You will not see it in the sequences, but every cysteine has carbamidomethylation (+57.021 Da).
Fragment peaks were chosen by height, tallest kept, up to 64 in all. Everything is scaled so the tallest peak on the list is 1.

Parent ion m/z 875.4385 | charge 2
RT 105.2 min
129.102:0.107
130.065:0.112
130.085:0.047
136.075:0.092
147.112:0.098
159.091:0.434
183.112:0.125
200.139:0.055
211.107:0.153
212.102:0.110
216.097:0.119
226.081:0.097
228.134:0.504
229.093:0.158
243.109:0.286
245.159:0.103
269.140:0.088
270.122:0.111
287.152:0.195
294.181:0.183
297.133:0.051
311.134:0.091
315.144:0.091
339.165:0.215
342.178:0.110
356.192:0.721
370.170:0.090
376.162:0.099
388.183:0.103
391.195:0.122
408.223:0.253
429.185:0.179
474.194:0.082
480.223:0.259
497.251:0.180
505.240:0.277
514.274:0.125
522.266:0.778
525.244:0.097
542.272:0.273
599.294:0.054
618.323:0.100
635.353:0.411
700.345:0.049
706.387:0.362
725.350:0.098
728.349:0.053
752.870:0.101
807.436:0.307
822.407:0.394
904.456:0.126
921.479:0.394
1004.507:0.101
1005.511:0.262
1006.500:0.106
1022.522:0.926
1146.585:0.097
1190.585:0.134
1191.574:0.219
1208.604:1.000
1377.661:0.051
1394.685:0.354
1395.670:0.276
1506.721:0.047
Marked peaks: 129.10 (y1-H2O), 130.09 (y1-NH3), 147.11 (y1), 159.09 (W immonium), 200.14 (a2), 211.11 (b2-NH3), 216.10 (internal TN), 228.13 (b2), 229.09 (internal NN), 243.11 (internal NQ), 287.15 (internal QW-CO), 294.18 (y2), 315.14 (internal QW), 339.17 (b3-NH3), 342.18 (internal INN), 356.19 (b3), 376.16 (internal NNF), 388.18 (internal TNTA), 391.20 (y3-NH3), 408.22 (y3), 429.19 (internal NQW), 505.24 (y4-NH3), 514.27 (a4), 522.27 (y4), 525.24 (b4-NH3), 542.27 (b4), 618.32 (y5-NH3), 635.35 (y5), 706.39 (y6), 728.35 (b5), 752.87 (y12-H2O++), 807.44 (y7), 904.46 (y8-NH3), 921.48 (y8), 1004.51 (y9-H2O), 1022.52 (y9), 1190.59 (y10-H2O), 1191.57 (y10-NH3), 1208.60 (y10), 1377.66 (y11-NH3), 1394.69 (y11)
ID: LNQWWTNTAINNFK 99%
Elemental formula: C81H116N22O22; Error: -0.6 ppm; Intensity explained: 78%; Bonds covered: 12 of 13; Observed mass: 1748.862 Da

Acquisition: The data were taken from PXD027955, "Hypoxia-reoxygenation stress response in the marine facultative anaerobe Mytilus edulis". The origin of the sample is Mytilus edulis. Experimental condition: material: digestive gland mitochondria; extract: phosphoprotein enrichment; treatment: normoxic control. The digesting enzyme was trypsin. The mass spectrometer used for acquisition was Q Exactive.